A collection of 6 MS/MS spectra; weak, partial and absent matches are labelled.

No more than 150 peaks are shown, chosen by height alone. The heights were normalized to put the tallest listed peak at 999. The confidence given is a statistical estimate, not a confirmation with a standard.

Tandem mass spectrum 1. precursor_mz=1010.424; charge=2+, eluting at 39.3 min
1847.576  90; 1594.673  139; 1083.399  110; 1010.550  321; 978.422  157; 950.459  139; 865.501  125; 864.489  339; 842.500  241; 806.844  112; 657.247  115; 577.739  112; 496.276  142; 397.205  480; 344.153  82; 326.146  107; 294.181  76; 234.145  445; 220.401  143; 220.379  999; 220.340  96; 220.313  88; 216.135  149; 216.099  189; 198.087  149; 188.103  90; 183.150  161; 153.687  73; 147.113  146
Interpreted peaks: -
Rank 1: unidentified

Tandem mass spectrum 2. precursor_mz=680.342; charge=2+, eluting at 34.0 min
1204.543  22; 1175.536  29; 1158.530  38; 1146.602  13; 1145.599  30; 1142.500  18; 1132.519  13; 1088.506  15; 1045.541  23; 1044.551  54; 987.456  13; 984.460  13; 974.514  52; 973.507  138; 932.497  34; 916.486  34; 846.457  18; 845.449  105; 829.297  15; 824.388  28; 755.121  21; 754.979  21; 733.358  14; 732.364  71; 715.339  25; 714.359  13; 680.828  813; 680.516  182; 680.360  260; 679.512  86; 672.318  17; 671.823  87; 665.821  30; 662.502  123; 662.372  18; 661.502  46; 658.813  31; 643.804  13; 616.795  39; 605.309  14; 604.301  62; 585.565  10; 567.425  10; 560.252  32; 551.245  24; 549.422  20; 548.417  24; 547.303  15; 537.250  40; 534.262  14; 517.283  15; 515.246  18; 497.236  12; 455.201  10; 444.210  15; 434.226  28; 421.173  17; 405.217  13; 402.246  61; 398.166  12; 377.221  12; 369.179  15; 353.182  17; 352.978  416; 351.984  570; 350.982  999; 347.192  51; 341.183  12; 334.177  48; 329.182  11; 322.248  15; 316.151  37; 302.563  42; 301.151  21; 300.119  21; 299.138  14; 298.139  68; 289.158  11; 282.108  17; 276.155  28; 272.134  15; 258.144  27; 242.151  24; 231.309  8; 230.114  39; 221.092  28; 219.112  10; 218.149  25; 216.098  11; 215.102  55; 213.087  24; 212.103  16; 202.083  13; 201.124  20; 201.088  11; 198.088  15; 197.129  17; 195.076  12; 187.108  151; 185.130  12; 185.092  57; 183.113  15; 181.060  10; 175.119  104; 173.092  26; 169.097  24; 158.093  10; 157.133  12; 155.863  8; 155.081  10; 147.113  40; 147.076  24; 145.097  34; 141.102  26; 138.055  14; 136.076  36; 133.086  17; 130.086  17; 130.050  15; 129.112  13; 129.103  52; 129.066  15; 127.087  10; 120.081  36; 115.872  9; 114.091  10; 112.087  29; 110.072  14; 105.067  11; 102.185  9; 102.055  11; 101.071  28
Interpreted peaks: -
Rank 1: no peptide assigned

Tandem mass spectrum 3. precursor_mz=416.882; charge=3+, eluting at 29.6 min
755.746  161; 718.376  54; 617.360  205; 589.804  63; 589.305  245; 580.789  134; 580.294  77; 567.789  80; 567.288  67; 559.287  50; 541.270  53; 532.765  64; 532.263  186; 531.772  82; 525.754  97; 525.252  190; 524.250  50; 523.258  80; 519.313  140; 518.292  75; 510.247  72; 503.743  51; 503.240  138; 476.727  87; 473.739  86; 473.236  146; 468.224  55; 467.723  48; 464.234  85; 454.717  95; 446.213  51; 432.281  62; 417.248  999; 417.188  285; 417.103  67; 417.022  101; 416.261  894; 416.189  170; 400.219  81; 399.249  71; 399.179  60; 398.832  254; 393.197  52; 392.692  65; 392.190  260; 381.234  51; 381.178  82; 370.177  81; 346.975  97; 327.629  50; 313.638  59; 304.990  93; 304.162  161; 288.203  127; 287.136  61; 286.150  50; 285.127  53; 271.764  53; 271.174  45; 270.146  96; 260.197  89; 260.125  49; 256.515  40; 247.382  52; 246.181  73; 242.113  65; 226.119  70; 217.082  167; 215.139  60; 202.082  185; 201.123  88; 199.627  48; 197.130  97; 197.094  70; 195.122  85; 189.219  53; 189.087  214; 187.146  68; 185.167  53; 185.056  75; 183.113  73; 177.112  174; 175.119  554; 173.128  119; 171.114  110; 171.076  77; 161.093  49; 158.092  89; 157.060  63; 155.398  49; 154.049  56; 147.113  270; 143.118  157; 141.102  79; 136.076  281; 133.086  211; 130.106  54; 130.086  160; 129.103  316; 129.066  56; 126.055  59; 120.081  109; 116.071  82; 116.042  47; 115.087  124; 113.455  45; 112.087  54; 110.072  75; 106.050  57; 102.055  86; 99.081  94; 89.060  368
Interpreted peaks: -
Rank 1: unidentified

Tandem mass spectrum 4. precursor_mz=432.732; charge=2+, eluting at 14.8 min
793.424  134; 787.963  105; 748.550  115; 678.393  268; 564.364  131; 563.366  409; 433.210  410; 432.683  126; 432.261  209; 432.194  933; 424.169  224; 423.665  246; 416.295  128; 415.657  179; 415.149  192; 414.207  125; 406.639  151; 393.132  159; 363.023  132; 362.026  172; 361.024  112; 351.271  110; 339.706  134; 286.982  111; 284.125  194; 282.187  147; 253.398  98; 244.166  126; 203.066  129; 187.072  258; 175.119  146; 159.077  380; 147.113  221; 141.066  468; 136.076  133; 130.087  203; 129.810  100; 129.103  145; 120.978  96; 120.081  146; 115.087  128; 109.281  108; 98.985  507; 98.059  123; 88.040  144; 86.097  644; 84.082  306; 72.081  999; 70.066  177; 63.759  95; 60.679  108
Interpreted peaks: 175.119 -> y1+ +R | 563.366 -> y4+ +IFK | 282.187 -> y4++ | 678.393 -> y5+ +D | 793.424 -> y6+ +D | 187.072 -> b2+ +AD | 159.077 -> a2+ | 84.082 -> imm. K-NH3 | 86.097 -> imm. L/I | 88.040 -> imm. D | 120.081 -> imm. F
Rank 1: ADDIFKR, probability 0.60

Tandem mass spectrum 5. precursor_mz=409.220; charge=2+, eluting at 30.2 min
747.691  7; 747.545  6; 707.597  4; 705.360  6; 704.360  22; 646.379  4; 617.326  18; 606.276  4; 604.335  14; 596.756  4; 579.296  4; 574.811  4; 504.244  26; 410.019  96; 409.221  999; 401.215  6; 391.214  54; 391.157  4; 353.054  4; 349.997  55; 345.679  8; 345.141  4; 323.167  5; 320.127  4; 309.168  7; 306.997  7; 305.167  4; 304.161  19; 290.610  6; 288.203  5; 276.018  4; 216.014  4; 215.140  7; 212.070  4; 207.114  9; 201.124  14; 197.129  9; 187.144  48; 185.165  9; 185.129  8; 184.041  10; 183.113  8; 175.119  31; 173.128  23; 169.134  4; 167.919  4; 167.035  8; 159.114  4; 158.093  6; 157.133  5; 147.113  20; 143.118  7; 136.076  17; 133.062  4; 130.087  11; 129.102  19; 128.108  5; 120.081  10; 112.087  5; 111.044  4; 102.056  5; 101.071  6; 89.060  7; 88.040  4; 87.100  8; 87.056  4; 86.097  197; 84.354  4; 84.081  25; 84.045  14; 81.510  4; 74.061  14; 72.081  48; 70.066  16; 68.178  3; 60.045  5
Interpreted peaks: -
Rank 1: unidentified

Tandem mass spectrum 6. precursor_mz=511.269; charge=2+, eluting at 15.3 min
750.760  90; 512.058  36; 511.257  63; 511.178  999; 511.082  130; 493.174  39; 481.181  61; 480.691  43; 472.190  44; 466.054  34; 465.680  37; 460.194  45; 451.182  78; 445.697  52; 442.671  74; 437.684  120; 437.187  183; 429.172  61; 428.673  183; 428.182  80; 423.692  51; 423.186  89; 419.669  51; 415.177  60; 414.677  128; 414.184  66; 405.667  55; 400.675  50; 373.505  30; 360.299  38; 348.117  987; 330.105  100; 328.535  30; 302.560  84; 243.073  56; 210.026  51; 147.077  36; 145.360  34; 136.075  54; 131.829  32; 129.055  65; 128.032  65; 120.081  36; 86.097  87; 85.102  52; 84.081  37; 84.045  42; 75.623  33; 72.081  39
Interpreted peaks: -
Rank 1: no confident match

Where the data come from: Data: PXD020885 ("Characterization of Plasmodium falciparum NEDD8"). Sample organism: Saccharomyces cerevisiae. Sample conditions: strain: BY4741; material: anti-HA immunoprecipitate of cell lysate; genotype: rub1 deletion expressing HA-tagged yeast Rub1; treatment: anti-HA immunoprecipitation; medium: YPD; extract: in-gel tryptic digest. Protein digestion was performed with trypsin. Measured on Q Exactive HF (HCD).